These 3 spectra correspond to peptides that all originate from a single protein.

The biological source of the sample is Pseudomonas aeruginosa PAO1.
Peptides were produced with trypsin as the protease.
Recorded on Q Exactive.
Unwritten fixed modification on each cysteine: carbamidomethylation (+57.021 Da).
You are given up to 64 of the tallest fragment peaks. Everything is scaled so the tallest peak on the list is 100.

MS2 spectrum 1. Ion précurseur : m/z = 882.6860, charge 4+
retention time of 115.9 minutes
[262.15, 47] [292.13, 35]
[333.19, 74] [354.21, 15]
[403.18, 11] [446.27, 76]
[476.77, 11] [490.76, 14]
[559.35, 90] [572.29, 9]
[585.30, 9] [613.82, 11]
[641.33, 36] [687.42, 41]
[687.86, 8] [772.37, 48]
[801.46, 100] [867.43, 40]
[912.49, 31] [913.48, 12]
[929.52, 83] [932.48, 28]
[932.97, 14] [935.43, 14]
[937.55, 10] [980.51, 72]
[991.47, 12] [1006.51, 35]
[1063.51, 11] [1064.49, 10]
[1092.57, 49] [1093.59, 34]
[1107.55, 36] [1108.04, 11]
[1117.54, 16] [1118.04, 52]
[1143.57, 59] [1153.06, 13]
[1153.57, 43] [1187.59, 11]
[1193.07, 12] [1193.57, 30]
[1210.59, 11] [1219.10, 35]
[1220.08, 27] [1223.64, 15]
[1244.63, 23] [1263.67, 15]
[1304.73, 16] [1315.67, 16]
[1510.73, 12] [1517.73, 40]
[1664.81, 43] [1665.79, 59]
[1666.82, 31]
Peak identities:
- 262.15: y2
- 333.19: y3
- 446.27: y4
- 559.35: y5
- 687.42: y6
- 801.46: y7
- 929.52: y8
- 1092.57: y9
- 1223.64: y10
- 1510.73: y13
- 932.48: y16(2+)
- 1063.51: y18(2+)
- 1193.07: y21(2+)
- 585.30: b5
- 867.43: b8
- 980.51: b9
- 490.76: b9(2+)
- 1143.57: b10
- 572.29: b10(2+)
- 1244.63: b11
- 1315.67: b12
- 1517.73: b14
- 1664.81: b15
- 1117.54: b20(2+)
- 1153.06: b21(2+)
- 912.49: y8-17
- 613.82: b11-18(2+)
- 292.13: internal-YQ
- 354.21: internal-PQK
- 1193.57: y21(2+) 13C
Possible sequences: {"AIEDRPANLYTASDFPQKSEAMYQNQLLASR": "confident"}

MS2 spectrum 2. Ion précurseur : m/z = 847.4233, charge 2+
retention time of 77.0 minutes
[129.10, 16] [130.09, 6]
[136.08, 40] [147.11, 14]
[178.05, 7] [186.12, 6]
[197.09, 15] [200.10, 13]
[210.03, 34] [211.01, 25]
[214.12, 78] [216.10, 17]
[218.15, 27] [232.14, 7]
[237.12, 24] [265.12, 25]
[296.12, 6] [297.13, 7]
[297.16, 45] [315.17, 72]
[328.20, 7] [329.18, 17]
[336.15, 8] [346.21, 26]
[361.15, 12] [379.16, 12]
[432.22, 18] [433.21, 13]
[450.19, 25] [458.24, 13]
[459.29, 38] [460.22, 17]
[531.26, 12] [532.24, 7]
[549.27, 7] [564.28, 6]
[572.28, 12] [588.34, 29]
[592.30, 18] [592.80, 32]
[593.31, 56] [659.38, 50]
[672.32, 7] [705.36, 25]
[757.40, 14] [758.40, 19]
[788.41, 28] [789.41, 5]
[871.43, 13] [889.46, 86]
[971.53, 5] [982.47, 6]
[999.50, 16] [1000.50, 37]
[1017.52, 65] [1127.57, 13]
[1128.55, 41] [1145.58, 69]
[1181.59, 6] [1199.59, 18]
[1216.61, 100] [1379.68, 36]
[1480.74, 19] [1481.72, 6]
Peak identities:
- 147.11: y1
- 218.15: y2
- 346.21: y3
- 459.29: y4
- 588.34: y5
- 659.38: y6
- 788.41: y7
- 889.46: y8
- 1017.52: y9
- 1145.58: y10
- 1216.61: y11
- 1379.68: y12
- 1480.74: y13
- 214.12: b2
- 315.17: b3
- 549.27: b5
- 129.10: y1-18
- 130.09: y1-17
- 328.20: y3-18
- 329.18: y3-17
- 999.50: y9-18
- 1000.50: y9-17
- 1127.57: y10-18
- 1128.55: y10-17
- 564.28: y10-18(2+)
- 1199.59: y11-17
- 197.09: b2-17
- 297.16: b3-18
- 460.22: b4-18
- 531.26: b5-18
- 532.24: b5-17
- 186.12: a2
- 200.10: internal-AQ
- 216.10: internal-NT
- 237.12: internal-TY-28
- 265.12: internal-TY
- 336.15: internal-TYA
- 361.15: internal-NTY-18
- 379.16: internal-NTY
- 136.08: imm Y
Possible sequences: {"VNTYAQQTEAELQAK": "confident"}

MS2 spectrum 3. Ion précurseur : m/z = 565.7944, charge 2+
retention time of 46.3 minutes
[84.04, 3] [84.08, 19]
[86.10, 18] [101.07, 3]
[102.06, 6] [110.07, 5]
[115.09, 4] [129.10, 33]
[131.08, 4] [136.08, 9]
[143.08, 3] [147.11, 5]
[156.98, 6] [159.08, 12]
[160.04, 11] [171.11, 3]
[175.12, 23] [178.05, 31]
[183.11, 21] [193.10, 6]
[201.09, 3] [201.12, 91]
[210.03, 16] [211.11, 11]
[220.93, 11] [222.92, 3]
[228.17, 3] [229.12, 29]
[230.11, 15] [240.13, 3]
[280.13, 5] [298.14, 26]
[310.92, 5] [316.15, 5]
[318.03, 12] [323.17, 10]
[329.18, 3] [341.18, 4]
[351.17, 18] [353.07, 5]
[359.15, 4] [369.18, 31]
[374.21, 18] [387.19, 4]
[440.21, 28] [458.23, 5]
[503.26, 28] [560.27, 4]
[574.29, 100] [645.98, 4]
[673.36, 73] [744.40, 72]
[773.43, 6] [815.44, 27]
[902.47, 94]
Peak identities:
- 175.12: y1
- 374.21: y3
- 503.26: y4
- 574.29: y5
- 673.36: y6
- 744.40: y7
- 815.44: y8
- 902.47: y9
- 229.12: b2
- 316.15: b3
- 387.19: b4
- 458.23: b5
- 211.11: b2-18
- 298.14: b3-18
- 369.18: b4-18
- 440.21: b5-18
- 102.06: a1
- 201.12: a2
- 115.09: internal-AA-28
- 131.08: internal-SA-28
- 143.08: internal-AA
- 159.08: internal-SA
- 171.11: internal-AV
- 201.09: internal-AE
- 230.11: internal-SAA
- 329.18: internal-VSAA
- 84.04: imm E-18
- 101.07: imm Q
Possible sequences: {"EVSAAVAEAQR": "confident"}

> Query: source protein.
Pyocin protein (PA3866, Q9HXE0).

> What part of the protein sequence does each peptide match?
AIEDRPANLYTASDFPQKSEAMYQNQLLASR (132-162), VNTYAQQTEAELQAK (377-391), EVSAAVAEAQR (394-404).

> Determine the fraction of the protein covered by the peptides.
They account for 57 of the protein's 764 residues (7%).